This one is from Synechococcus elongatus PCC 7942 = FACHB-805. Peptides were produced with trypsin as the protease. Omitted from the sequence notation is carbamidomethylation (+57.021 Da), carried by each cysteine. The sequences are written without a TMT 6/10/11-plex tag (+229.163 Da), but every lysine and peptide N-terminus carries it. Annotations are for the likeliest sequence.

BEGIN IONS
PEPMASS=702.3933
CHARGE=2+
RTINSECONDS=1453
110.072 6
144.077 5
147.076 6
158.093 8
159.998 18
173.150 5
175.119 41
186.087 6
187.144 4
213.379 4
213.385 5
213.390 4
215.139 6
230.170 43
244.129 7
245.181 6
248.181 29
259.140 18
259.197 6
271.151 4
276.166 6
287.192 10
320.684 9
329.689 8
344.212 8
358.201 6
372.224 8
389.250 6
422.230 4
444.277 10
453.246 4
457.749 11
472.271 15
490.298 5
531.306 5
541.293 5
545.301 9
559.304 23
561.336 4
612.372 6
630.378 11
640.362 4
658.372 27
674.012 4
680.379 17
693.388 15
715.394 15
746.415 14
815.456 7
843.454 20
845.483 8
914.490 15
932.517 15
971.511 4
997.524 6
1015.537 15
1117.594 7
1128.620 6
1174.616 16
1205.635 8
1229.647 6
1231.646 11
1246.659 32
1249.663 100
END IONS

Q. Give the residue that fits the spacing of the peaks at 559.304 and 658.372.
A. Here the gap is 99.068, a match for valine (V) with its residue mass of 99.068.

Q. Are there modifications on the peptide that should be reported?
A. Modifications to report: none.

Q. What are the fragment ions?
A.
ion	m/z
y1+	175.12
y2+	276.17
y3+	389.25
y4+	490.30
y5+	561.34
y7+	746.42
y8+	845.48
y9+	932.52
y11+	1117.59
b1+	287.19
b2+	344.21
b3+	472.27
b4+	559.30
b5+	658.37
b6+	715.39
b7+	843.45
b8+	914.49
b9+	1015.54
b10+	1128.62
y1-NH3+	158.09
y2-NH3+	259.14
y3-NH3+	372.22
b4-H2O+	541.29
b5-H2O+	640.36
b9-H2O+	997.52
a1+	259.20
a3+	444.28
a4+	531.31
a5+	630.38
a7+	815.46
precursor-H2O++	693.39
int(GQ)	186.09
int(TL-CO)	187.14
int(TL)	215.14
int(SVG)	244.13
whole tag	230.17

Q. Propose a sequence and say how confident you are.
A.
#1 GGQSVGQATLTR, 99%